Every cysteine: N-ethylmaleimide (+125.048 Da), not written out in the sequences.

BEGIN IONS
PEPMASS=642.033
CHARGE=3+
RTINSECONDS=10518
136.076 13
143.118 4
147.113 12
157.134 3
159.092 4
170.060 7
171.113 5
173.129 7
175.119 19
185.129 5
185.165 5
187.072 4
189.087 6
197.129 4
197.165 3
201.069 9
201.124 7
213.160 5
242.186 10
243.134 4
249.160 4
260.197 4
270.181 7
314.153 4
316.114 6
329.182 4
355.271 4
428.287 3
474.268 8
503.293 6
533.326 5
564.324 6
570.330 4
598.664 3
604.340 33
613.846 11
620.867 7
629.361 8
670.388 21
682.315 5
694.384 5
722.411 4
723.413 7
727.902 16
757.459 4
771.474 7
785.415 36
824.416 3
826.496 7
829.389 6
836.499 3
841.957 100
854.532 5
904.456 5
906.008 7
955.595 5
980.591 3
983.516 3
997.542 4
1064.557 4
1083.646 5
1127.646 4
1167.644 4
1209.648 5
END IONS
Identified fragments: 841.957 y15^2 | 785.415 y14^2 | 604.340 y16^3 | 670.388 y12^2 | 175.119 y1 | 727.902 y13^2 | 613.846 y11^2 | 242.186 b2 | 474.268 y4 | 201.124 int. LS | 173.129 int. LS-CO | 906.008 y16^2 | 1209.648 y11-NH3 | 185.129 int. IA | 187.072 int. AD | 570.330 y10^2 | 355.271 b3 | 157.134 int. IA-CO
Match: IKLDDLSAPLRIDIADR (0.99)
Chemical formula: C84H146N24O27 | Calculated mass: 1923.0789 Da | Backbone bonds with an ion: 9 of 16 | Precursor neutral mass: 1923.077 Da | Order taken from the database: A8-D13, I14-D16
Looks chimeric with: GGYKEFFESEM[Oxidation]IADALKGGSPALK, charge 4, m/z 641.07; its peaks: 147.113 y1 | 260.197 y2 | 428.287 y4 | 629.361 y7 | 682.315 b6 | 757.459 y8 | 829.389 b7 | 1127.646 y12

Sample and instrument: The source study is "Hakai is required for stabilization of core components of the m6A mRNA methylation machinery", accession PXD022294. Species of origin: Drosophila melanogaster. Experimental condition: strain: S2R+; material: cells; genotype: control knockdown (lacZ dsRNA). Protein cleavage by trypsin. Tandem mass spectra were obtained on Q Exactive Plus by means of HCD fragmentation.